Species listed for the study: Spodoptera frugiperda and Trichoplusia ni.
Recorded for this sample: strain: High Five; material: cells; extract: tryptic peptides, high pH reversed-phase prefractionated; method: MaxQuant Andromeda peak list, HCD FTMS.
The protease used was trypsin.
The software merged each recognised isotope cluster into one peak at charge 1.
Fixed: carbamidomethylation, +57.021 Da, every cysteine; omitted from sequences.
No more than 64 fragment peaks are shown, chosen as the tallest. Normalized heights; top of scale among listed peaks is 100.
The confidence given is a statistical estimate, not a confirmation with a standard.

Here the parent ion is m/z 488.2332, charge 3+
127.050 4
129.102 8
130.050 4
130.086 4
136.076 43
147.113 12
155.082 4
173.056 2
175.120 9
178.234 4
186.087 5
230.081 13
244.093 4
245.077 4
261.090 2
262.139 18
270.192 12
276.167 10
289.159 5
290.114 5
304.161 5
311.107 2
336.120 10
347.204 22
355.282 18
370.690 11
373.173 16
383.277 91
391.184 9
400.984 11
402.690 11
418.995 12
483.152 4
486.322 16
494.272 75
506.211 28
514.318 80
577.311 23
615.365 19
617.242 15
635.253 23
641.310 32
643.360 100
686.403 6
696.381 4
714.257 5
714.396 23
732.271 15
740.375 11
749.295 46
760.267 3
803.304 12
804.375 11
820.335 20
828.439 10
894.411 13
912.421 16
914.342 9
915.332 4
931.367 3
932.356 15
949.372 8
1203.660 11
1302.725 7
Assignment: RLLMEANEDEDK, probability 99%
PTMs: none
Chemical formula: C59H99N17O24S
Calculated mass: 1461.6770 Da
Precursor error: +0.6 ppm
Explained intensity: 61%
Taxon: Trichoplusia ni
Observed mass: 1461.678 Da
Residues the ladder does not order: R1-L2
Peak annotations:
ion	m/z
y1-H2O	129.102
y1-NH3	130.086
y1	147.113
internal AN	186.087
internal NE	244.093
internal ED	245.077
internal ME	261.090
y2	262.139
b2	270.192
a3	355.282
y3-H2O	373.173
b3	383.277
y3	391.184
a4	486.322
y4	506.211
b4	514.318
a5	615.365
y5-H2O	617.242
y5	635.253
b5	643.360
a6	686.403
b6-H2O	696.381
b6	714.396
y6-NH3	732.271
y6	749.295
y7-NH3	803.304
y7	820.335
b7	828.439
y8-H2O	931.367
y8-NH3	932.356
y8	949.372